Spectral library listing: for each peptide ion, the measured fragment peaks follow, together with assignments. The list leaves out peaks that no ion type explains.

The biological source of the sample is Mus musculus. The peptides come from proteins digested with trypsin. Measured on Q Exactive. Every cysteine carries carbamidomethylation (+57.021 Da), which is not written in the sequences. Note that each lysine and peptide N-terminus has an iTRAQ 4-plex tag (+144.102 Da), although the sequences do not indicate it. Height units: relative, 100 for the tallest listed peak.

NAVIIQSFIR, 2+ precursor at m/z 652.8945
(120.081, 79) <imm F>|(145.108, 72) <intact tag>|
(175.119, 73) <y1+>|(259.151, 21) <b1+>|
(330.188, 31) <b2+>|(429.258, 41) <b3+>|
(435.269, 100) <y3+>|(542.343, 33) <b4+>|
(763.448, 28) <y6+>|(876.530, 42) <y7+>|
(975.605, 21) <y8+>|(1046.646, 27) <y9+>
Assignment confidence: secure